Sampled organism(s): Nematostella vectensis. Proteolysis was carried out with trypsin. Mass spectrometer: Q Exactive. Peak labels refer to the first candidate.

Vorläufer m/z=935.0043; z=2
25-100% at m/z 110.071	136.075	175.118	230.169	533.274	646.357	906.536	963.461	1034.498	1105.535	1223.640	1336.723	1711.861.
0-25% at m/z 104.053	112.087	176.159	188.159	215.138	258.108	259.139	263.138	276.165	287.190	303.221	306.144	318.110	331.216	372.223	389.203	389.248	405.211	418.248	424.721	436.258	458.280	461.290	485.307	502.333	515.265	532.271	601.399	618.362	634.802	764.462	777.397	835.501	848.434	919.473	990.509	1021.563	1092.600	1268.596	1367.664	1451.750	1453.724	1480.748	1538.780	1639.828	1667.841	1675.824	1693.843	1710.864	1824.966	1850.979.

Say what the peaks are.
175.118 y1 +R, 276.165 y2 +T, 389.248 y3 +L, 502.333 y4 +I, 601.399 y5 +V, 764.462 y6 +Y, 835.501 y7 +A, 906.536 y8 +A, 1021.563 y9 +D, 1092.600 y10 +A, 1223.640 y11 +M, 1336.723 y12 +I, 1451.750 y13 +D, 1538.780 y14 +S, 331.216 b1 +[TMT6plex]-T, 418.248 b2 +S, 533.274 b3 +D, 646.357 b4 +I, 777.397 b5 +M, 848.434 b6 +A, 963.461 b7 +D, 1034.498 b8 +A, 1105.535 b9 +A, 1268.596 b10 +Y, 1367.664 b11 +V, 1480.748 b12 +I, 259.139 y2-NH3, 372.223 y3-NH3, 485.307 y4-NH3, 515.265 b3-H2O, 303.221 a1, 618.362 a4, 215.138 internal-LT, 258.108 internal-ADA, 263.138 internal-YV, 306.144 internal-AAY, 318.110 internal-MAD, 405.211 internal-AAYV, 104.053 imm(M), 112.087 imm(R-NH3), 136.075 imm(Y), 230.169 cleaved tag

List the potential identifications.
{"[TMT6plex]-TSDIMADAAYVILTR": "99%"}

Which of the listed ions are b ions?
b1, b2, b3, b4, b5, b6, b7, b8, b9, b10, b11 and b12.